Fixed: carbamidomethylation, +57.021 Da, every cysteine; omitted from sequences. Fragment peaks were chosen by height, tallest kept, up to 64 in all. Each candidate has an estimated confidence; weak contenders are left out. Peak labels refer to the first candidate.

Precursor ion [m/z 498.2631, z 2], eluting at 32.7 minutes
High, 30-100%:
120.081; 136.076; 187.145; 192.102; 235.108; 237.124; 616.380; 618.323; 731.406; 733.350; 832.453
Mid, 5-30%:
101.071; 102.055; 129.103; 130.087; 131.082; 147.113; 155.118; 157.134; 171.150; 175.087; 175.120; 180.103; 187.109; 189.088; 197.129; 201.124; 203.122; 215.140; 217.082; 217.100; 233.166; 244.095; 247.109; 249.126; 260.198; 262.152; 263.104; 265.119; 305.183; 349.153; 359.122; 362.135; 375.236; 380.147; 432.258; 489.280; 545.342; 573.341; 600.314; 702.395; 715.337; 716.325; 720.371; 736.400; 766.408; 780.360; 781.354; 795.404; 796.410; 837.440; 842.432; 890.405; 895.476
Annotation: 175.120: y1 +R; 432.258: y4 +SAV; 545.342: y5 +I; 616.380: y6 +A; 731.406: y7 +D; 832.453: y8 +T; 265.119: b2 +YT; 380.147: b3 +D; 247.109: b2-18; 362.135: b3-18; 237.124: a2; 136.076: imm. Y
Assignment: YTDAISAVR
Estimated probability: 99%
Modifications: none; Calculated monoisotopic mass: 994.5084 Da; Mass error: +3.3 ppm; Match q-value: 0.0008; Neutral mass: 994.512 Da; Order not shown by the fragments: S6-V8

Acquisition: Digestion of the proteins employed trypsin. Which instrument? Orbitrap Fusion Lumos.